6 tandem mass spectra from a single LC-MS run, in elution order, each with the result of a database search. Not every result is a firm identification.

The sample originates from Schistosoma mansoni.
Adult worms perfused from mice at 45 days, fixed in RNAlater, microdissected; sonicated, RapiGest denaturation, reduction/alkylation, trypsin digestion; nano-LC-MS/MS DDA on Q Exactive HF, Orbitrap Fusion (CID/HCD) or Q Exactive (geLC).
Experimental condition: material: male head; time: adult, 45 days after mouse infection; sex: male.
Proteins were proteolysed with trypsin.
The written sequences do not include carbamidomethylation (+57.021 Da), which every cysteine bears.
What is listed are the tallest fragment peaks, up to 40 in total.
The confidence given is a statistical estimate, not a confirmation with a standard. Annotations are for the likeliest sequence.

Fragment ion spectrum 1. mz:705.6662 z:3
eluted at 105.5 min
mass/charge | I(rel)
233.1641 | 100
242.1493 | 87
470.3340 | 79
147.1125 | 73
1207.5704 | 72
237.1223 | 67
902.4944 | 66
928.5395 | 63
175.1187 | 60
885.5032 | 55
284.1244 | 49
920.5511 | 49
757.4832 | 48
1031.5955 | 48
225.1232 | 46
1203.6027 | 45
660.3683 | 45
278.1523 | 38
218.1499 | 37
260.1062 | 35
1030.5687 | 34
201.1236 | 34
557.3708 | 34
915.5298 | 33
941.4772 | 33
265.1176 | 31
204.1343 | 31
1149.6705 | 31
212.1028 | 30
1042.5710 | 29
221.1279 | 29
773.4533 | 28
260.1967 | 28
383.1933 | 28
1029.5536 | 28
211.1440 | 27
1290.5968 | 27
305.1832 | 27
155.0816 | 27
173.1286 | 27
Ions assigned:
y1+ 147.11
a2+ 233.16
y2+ 278.15
y8+ 941.48
y10+ 1207.57
Ranked matches:
1) FLGM[Oxidation]ESAGVHETTFNSIMK 60%
2) other 40%

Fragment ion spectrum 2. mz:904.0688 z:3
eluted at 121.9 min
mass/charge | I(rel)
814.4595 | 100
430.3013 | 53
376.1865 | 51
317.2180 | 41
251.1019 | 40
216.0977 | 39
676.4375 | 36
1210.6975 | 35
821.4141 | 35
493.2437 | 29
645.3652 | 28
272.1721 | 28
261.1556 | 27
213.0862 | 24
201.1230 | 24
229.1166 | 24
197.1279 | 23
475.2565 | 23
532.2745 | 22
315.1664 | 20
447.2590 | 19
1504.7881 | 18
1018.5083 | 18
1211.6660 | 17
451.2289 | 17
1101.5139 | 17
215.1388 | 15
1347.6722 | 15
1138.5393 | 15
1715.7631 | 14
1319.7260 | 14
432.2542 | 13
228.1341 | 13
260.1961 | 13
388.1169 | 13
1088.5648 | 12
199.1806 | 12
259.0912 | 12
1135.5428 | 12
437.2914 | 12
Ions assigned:
y4+ 432.25
y15+ 1715.76
Ranked matches:
1) FANATSISSDAFFDRNDSESDGLSR at M+1 15%
2) FAN[Deamidated]ATSISSDAFFDRNDSESDGLSR 15%
3) FANATSISSDAFFDRN[Deamidated]DSESDGLSR 5%
4) other 65%

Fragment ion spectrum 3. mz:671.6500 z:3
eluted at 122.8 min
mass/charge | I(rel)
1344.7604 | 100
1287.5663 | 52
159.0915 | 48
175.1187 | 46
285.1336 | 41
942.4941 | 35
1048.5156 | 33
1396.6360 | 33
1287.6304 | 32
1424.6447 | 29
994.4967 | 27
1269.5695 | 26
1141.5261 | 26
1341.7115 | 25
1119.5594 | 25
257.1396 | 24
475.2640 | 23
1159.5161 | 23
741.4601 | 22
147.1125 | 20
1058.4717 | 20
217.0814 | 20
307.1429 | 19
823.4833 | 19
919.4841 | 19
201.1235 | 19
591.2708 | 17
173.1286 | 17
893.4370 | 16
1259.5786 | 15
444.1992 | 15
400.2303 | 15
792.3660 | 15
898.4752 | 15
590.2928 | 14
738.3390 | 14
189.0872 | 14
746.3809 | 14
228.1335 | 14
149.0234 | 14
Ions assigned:
a2+ 257.14
b2+ 285.13
b7+ 792.37
b9+ 1058.47
b10-H2O+ 1141.53
b10+ 1159.52
a11+ 1259.58
b11-H2O+ 1269.57
b11+ 1287.57
a12+ 1396.64
b12+ 1424.64
Ranked matches:
1) HFGSYVTHETQHFIYF 50%
2) other 50%

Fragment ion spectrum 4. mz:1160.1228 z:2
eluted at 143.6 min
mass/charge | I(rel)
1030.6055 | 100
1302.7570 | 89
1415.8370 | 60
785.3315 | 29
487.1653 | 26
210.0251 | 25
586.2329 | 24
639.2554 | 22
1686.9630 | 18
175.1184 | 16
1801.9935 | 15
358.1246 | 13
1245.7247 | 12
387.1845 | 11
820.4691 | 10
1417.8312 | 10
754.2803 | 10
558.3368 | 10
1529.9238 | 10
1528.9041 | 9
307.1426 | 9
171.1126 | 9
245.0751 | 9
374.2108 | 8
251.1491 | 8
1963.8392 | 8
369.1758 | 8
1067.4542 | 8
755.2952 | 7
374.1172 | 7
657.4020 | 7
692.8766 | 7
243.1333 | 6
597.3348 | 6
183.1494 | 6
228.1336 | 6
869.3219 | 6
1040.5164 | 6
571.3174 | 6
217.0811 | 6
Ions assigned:
b2+ 171.11
y1+ 175.12
int(TD) 217.08
b4-H2O+ 369.18
y3+ 374.21
b4+ 387.18
y5+ 558.34
y6+ 657.40
y7+ 820.47
y9+ 1030.61
y11+ 1245.72
y12+ 1302.76
y13+ 1415.84
y14+ 1528.90
y16+ 1686.96
y17+ 1801.99
Ranked matches:
1) AVTDMN[Deamidated]GTIIGSKPLYVALAQR 90%
Bonds covered: 14 of 21
Organism: Schistosoma mansoni

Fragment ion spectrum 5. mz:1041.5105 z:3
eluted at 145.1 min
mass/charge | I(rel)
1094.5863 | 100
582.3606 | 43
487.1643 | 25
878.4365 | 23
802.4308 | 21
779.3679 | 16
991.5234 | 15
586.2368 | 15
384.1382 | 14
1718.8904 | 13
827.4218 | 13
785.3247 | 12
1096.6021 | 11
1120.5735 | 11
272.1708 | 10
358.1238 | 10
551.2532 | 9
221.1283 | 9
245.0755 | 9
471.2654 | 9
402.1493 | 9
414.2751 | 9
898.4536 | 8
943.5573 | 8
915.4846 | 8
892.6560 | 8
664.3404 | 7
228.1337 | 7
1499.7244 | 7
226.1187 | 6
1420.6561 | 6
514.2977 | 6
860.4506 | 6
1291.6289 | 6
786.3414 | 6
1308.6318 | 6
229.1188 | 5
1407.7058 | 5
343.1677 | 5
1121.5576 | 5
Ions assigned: none made
Ranked matches: unidentified

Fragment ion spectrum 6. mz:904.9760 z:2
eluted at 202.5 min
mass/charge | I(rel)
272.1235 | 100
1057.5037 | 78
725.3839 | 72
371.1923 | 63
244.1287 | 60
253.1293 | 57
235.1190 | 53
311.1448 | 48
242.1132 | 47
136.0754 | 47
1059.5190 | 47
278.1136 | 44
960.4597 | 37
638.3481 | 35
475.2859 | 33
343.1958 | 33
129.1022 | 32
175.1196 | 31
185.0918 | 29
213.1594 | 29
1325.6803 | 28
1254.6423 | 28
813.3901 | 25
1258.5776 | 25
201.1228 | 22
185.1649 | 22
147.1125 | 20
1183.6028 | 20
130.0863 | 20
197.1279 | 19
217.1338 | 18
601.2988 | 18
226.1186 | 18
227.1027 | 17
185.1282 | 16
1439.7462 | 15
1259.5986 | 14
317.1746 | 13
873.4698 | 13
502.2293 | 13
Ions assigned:
y1-H2O+ 129.10
y1-NH3+ 130.09
imm. Y 136.08
y1+ 147.11
int(LA) 185.13
int(VL-CO) 185.16
y2-NH3+ 201.12
int(VL) 213.16
a3+ 244.13
b3+ 272.12
a4+ 343.20
b4+ 371.19
y5+ 475.29
y6+ 638.35
y7+ 725.38
y11+ 1183.60
y12+ 1254.64
y13+ 1325.68
Ranked matches:
1) N[Deamidated]GVVLAADMLVSYGSLAK 98%
Bonds covered: 9 of 17
Organism: Schistosoma mansoni